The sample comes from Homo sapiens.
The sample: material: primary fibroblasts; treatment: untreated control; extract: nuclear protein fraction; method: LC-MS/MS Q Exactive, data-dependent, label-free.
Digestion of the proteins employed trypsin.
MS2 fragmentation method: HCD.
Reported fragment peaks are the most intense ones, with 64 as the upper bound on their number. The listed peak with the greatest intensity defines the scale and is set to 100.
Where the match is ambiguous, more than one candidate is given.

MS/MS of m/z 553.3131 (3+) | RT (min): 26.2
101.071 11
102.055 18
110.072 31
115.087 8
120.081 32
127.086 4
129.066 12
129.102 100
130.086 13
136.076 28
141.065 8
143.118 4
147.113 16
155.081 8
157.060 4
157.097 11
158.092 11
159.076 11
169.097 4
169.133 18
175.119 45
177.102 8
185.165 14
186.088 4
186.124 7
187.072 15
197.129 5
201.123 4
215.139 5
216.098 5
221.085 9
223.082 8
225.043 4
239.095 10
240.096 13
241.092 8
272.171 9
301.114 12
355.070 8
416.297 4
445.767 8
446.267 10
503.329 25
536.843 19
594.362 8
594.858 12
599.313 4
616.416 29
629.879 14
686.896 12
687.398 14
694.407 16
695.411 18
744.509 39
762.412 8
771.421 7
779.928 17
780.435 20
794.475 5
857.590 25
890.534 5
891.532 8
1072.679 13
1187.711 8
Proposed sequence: VGENADSQIKLSIKR
Assignment confidence: very strong
Modified residues: none
Elemental formula: C70H124N22O24
Precursor mass error: +1.0 ppm
Backbone bonds with an ion: 12 of 14
From protein: Histone H1.0 (H1-0, P07305)
Location: 60-74
Species: Homo sapiens
Assignments:
a2: 129.102
y1: 175.119
y6: 744.509
y5: 616.416
y4: 503.329
y7: 857.590
y14++ M+1: 780.435
y9++: 536.843
imm(E): 102.055
y14++: 779.928
internal GE: 187.072
y11++: 629.879
y12++ M+1: 687.398
y9: 1072.679
internal GEN: 301.114
y12++: 686.896
b2: 157.097
imm(Q): 101.071
y1-NH3: 158.092
internal GE-CO: 159.076
y10: 1187.711
y10++: 594.362
y14-NH3++: 771.421
internal SQ: 216.098
internal LS: 201.123
y3: 416.297
internal NA: 186.088